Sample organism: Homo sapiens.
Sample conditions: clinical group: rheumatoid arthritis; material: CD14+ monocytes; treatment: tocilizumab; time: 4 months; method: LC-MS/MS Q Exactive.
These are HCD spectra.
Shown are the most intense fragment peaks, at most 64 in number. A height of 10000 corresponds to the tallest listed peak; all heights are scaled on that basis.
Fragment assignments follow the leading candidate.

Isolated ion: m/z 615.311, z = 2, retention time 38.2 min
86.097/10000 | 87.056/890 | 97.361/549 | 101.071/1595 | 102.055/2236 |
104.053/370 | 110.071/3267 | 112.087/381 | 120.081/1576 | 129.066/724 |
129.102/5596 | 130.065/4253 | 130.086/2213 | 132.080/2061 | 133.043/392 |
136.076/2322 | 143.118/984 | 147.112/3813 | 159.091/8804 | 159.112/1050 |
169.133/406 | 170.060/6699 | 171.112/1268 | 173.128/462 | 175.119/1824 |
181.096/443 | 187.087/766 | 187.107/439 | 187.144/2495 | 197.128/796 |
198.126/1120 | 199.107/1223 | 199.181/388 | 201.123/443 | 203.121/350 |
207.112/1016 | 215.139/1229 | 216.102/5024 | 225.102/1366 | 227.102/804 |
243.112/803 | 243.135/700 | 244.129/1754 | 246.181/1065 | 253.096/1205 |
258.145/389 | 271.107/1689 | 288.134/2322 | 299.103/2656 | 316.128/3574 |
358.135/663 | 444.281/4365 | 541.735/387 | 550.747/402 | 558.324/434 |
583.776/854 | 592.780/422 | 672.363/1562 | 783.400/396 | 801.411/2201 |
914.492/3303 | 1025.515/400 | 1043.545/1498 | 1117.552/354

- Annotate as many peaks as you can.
  y1 at 147.112, y2 at 246.181, y4 at 444.281, y5 at 558.324, y6 at 672.363, y7 at 801.411, y8 at 914.492, b2 at 316.128, y1-H2O at 129.102, y1-NH3 at 130.086, y7-H2O at 783.400, y9-H2O at 1025.515, a2 at 288.134, ENN internal at 358.135, imm. L/I at 86.097, imm. N at 87.056, imm. E at 102.055, imm. W at 159.091

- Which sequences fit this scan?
  WEIENNPTVK [almost certain, 99%]

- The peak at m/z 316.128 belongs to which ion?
  m/z 316.128: b2, the first 2 residues (WE), charge 1+.